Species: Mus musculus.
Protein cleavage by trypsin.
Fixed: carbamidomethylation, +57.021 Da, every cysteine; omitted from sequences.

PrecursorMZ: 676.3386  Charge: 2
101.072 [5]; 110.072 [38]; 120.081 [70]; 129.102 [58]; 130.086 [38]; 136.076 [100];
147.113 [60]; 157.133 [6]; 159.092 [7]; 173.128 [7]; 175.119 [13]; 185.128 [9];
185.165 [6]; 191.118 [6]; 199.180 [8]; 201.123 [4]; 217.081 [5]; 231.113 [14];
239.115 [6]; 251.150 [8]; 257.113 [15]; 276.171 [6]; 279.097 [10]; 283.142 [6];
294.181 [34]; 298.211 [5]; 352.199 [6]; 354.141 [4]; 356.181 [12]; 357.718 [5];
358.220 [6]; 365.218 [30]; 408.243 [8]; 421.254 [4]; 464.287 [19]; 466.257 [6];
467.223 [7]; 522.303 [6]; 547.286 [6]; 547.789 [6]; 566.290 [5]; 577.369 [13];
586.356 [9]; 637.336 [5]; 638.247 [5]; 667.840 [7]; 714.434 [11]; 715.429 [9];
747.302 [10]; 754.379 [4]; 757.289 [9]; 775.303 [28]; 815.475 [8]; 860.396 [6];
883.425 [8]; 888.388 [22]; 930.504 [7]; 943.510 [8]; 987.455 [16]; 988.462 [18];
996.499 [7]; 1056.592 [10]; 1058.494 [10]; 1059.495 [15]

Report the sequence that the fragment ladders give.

With m/z 676.3386 and charge 2+, the precursor has a neutral mass of 1350.663 Da.

Here is the y series, read from the C-terminus and starting from water plus a proton (19.018):
y1 147.113: +128.095 = K
y2 294.181: +147.068 = F
y3 365.218: +71.037 = A
y4 464.287: +99.069 = V
y5 577.369: +113.082 = L/I
y6 714.434: +137.065 = H
y7 815.475: +101.041 = T
y8 930.504: +115.029 = D
Step from the final y ion to the whole peptide (MH+): 421.17 = residues not identified by this step

b series | from N-terminus | start H+ (1.007):
b? 638.247: +637.240 = residues not identified by this step
b? 775.303: +137.056 = H
b? 888.388: +113.085 = L/I
b? 987.455: +99.067 = V
b? 1058.494: +71.039 = A
Subtract the last b ion from the whole peptide (MH+, less water): 275.17 = a gap that may be F + K (this step gives no order)

Reading, N- to C-terminus: [gap 421.17]DTHLVAFK (unresolved stretches are given as masses). Read L as L or I.

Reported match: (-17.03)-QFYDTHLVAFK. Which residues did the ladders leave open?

(-17.03)-QFY accounts for the 421.17 gap (calc. 421.164).
Whole peptide: calculated 1350.661 Da, measured 1350.663.

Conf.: 99%
Peak identities: {"101.07": "Q immonium", "110.07": "H immonium", "120.08": "F immonium", "129.10": "y1-H2O", "130.09": "y1-NH3", "136.08": "Y immonium", "147.11": "y1", "217.08": "int DT", "231.11": "a2", "239.12": "int TH", "251.15": "int HL", "276.17": "y2-H2O", "279.10": "int YD", "294.18": "y2", "352.20": "int THL", "354.14": "int DTH", "357.72": "y6^2+", "365.22": "y3", "408.24": "y7^2+", "421.25": "int HLVA", "464.29": "y4", "467.22": "int DTHL", "547.29": "y9^2+", "547.79": "y9^2+ iso1", "577.37": "y5", "638.25": "b5", "714.43": "y6", "757.29": "b6-H2O", "775.30": "b6", "815.48": "y7", "860.40": "a7", "888.39": "b7", "930.50": "y8", "987.46": "b8", "988.46": "b8 iso1", "1058.49": "b9"}